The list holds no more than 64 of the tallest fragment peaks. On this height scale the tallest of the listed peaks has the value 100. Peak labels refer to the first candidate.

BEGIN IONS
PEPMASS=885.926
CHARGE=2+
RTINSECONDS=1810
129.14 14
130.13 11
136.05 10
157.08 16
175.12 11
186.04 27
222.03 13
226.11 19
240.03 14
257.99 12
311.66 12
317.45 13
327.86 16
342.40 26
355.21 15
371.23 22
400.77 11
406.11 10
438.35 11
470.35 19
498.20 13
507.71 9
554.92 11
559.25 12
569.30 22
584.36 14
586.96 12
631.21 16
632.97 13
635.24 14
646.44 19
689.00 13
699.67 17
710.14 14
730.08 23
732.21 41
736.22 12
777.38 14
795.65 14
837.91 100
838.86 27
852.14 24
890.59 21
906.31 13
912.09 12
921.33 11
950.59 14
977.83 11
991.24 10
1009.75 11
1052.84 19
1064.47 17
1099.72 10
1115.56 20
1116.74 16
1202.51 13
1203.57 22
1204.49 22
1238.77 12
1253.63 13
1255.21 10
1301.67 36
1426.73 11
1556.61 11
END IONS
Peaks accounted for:
* 129.14 = y1-H2O+
* 186.04 = b2+
* 226.11 = b3-NH3+
* 371.23 = b4+
* 470.35 = b5+
* 569.30 = b6+
* 635.24 = y6+
* 732.21 = y7+
* 736.22 = b8-NH3+
* 890.59 = y9+
* 950.59 = b10-H2O+
* 1115.56 = y11+
* 1116.74 = y11+ isotope
* 1202.51 = y12+
* 1301.67 = y13+
Ranking:
- NAGQVVSPQSAPACAENK	0.90
Mods: none; Chemical formula: C72H119N23O27S; Theoretical neutral mass: 1769.8366 Da; Bond coverage: 8 of 17; Protein match: Sodium-driven chloride bicarbonate exchanger (Slc4a10, Q5DTL9); Protein positions: 255-272; Species: Mus musculus; Measured neutral mass: 1769.837 Da; Stretches of unproven order: N1-A2, G3-Q4, P8-Q9, S10-A11, A13-K18

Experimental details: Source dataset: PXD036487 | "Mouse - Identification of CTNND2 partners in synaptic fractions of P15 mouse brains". Species sampled: Mus musculus. Recorded for this sample: strain: Swiss; material: brain synaptic membrane fraction; time: postnatal day 15. enzyme=trypsin. Instrument: Orbitrap Fusion (fragmentation by HCD). Expect fragment mass errors of up to 0.5 m/z.